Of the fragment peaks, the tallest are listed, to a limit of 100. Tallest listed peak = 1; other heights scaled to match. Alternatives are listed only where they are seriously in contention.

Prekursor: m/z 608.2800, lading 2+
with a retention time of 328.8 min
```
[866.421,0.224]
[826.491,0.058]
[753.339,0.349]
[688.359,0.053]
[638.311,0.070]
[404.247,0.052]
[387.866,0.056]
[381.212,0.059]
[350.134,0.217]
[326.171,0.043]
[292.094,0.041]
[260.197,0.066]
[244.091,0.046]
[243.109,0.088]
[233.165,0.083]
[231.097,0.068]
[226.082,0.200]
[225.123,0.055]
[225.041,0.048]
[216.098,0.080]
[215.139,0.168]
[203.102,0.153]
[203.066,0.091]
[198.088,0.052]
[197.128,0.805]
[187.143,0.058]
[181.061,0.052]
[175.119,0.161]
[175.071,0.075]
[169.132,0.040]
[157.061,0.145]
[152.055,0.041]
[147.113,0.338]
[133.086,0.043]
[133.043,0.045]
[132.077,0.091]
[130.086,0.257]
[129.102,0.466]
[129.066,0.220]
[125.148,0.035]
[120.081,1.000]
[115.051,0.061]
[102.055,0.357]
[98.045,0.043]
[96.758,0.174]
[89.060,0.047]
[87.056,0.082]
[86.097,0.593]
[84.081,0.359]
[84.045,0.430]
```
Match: SDFLDQESFK, confident, 99%
Mods: none
Molecular formula: C54H78N12O20
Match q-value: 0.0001
Source protein: Phosphatidylethanolamine N-methyltransferase (TRIADDRAFT_19455, B3RI13)
Protein positions: 81-90
Measured neutral mass: 1214.545 Da
Order not fixed by the main ion series: S1-D2, Q6-E7, S8-F9
Peaks accounted for: y1 (147.113) | y3 (381.212) | y5 (638.311) | y6 (753.339) | y7 (866.421) | b2 (203.066) | b3 (350.134) | y1-H2O (129.102) | y1-NH3 (130.086) | a2 (175.071) | Imm-E-H2O (84.045) | Imm-K-NH3 (84.081) | Imm-L/I (86.097) | Imm-E (102.055) | Imm-F (120.081)

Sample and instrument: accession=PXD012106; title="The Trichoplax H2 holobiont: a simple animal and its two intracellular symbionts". Organism(s): Trichoplax sp. H2. Sample conditions: material: whole animals. Digestion enzyme: trypsin. Which instrument and fragmentation? Q Exactive and HCD.